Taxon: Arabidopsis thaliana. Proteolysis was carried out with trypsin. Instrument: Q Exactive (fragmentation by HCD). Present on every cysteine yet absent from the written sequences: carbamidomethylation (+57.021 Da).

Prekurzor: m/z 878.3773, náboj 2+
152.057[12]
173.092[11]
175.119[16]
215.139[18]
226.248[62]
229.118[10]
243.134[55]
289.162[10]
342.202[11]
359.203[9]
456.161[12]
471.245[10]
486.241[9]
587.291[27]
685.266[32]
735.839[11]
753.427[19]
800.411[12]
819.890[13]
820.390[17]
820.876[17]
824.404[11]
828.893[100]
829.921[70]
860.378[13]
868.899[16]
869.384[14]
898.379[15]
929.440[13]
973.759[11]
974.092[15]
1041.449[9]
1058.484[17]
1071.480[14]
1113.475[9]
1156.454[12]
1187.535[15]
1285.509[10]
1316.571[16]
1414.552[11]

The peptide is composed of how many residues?
Peptide length = 14 residues.

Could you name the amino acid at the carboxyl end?
Residue: arginine (R).

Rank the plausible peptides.
LEVEEEENVTQS[Phospho]NR
Confidence: 0.98

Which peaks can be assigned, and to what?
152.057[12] unassigned
173.092[11] unassigned
175.119[16] y1
215.139[18] a2
226.248[62] unassigned
229.118[10] EV internal
243.134[55] b2
289.162[10] y2
342.202[11] b3
359.203[9] unassigned
456.161[12] y3
471.245[10] b4
486.241[9] y4-98
587.291[27] y5-98
685.266[32] y5
735.839[11] unassigned
753.427[19] unassigned
800.411[12] unassigned
819.890[13] unassigned
820.390[17] unassigned
820.876[17] unassigned
824.404[11] unassigned
828.893[100] unassigned
829.921[70] unassigned
860.378[13] unassigned
868.899[16] unassigned
869.384[14] unassigned
898.379[15] y7
929.440[13] y8-98
973.759[11] unassigned
974.092[15] unassigned
1041.449[9] unassigned
1058.484[17] y9-98
1071.480[14] b9
1113.475[9] unassigned
1156.454[12] y9
1187.535[15] y10-98
1285.509[10] y10
1316.571[16] y11-98
1414.552[11] y11

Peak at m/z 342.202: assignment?
Peak at m/z 342.202, assigned b3: the first 3 residues (LEV), charge 1+.

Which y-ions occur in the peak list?
y1, y2, y3, y5, y7, y9, y10 and y11.